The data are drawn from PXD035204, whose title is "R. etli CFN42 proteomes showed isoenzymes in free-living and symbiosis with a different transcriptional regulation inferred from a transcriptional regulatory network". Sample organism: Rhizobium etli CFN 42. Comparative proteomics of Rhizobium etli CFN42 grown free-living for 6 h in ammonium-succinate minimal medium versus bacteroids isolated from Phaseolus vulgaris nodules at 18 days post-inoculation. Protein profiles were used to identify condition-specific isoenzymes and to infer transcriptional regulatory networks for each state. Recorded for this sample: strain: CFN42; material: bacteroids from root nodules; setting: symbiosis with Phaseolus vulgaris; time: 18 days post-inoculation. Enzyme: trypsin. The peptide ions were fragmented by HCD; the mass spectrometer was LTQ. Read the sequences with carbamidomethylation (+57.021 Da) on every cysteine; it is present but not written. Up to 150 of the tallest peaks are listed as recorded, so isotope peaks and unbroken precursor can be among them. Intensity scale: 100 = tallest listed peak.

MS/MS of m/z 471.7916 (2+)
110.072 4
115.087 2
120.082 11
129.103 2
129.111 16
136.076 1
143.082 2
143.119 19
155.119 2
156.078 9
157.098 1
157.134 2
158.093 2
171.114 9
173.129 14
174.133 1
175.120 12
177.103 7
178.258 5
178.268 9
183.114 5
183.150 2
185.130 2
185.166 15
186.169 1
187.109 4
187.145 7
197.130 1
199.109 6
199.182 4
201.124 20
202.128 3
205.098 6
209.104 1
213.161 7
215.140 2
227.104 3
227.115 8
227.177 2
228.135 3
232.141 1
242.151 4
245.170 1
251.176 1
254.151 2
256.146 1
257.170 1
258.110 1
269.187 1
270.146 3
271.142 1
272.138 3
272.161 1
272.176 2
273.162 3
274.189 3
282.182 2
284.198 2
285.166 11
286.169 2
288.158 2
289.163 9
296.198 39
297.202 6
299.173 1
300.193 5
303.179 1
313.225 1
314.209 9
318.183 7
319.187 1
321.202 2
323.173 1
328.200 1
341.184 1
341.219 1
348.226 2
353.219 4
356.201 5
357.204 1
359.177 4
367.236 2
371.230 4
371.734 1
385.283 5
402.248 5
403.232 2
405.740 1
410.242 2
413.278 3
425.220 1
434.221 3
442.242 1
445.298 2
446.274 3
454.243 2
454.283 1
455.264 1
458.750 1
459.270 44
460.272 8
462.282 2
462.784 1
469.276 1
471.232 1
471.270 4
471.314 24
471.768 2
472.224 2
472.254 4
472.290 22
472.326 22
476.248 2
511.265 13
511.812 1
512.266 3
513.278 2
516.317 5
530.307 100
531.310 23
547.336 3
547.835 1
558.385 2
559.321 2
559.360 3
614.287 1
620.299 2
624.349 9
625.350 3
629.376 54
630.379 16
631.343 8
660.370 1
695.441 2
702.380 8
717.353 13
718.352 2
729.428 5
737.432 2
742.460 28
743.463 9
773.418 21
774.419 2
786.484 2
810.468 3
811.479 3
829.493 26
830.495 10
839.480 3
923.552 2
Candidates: {"LSLVAGLGGR": 0.99}
Modifications: none
Elemental formula: C41H75N13O12
Calculated mass: 941.5658 Da
Bonds covered: 9 of 9
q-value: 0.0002
Protein's organism: Rhizobium etli
Measured neutral mass: 941.569 Da
Order taken from the database: none
Explained peaks:
  143.119 internal VA-CO
  158.093 y1-NH3
  171.114 internal VA
  173.129 a2
  174.133 a2+i
  175.120 y1
  183.114 b2-H2O
  185.166 internal LV-CO
  186.169 internal LV-CO+i
  201.124 b2
  202.128 b2+i
  213.161 internal LV
  228.135 internal VAG
  232.141 y2
  242.151 internal AGL
  272.138 y3-NH3
  282.182 internal SLV-H2O
  284.198 internal LVA
  289.163 y3
  296.198 b3-H2O
  297.202 b3-H2O+i
  299.173 internal AGLG
  300.193 internal SLV
  314.209 b3
  341.219 internal LVAG
  371.230 internal SLVA
  385.283 a4
  402.248 y4
  413.278 b4
  442.242 y5-NH3
  459.270 y5
  460.272 y5+i
  513.278 y6-NH3
  530.307 y6
  531.310 y6+i
  629.376 y7
  630.379 y7+i
  742.460 y8
  743.463 y8+i
  829.493 y9
  830.495 y9+i